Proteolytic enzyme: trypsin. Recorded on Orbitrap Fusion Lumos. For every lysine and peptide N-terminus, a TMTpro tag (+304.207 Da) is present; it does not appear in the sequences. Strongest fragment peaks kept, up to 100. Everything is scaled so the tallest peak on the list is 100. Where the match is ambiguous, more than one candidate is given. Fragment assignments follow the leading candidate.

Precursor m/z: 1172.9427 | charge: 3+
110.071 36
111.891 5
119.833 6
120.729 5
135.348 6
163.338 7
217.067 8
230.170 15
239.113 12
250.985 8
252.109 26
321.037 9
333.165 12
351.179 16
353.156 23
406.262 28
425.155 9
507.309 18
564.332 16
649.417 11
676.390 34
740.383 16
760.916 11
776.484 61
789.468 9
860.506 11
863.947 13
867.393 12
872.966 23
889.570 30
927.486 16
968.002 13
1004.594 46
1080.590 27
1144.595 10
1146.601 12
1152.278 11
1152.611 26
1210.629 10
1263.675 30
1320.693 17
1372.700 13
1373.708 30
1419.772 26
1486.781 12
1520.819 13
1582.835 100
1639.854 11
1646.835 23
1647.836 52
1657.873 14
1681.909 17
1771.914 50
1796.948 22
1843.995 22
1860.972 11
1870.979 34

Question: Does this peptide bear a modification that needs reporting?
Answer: Yes, this peptide has oxidation on M29.

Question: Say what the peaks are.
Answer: y6 = 740.38, y10 = 1144.60, y14 = 1646.84, b1 +T = 406.26, b2 +T = 507.31, b3 +G = 564.33, b5 +IV = 776.48, b6 +L = 889.57, b7 +D = 1004.59, b10 +SGD = 1263.68, b11 +G = 1320.69, b12 +V = 1419.77, b13 +T = 1520.82, b14 +H = 1657.87, b15 +N = 1771.91, b16 +V = 1870.98, y6-64 = 676.39, y7-64 = 789.47, y8-64 = 860.51, y10-64 = 1080.59, y12-64 = 1372.70, y14-64 = 1582.84, y15-64 = 1681.91, b14-18 = 1639.85, b16-17^2+ = 927.49, TH internal = 239.11, HN internal = 252.11, HNV internal = 351.18, THN internal = 353.16, immonium H = 110.07

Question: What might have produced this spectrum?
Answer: TTGIVLDSGDGVTHNVPIYEGYALPHAIM(ox)R
Estimated confidence: 0.99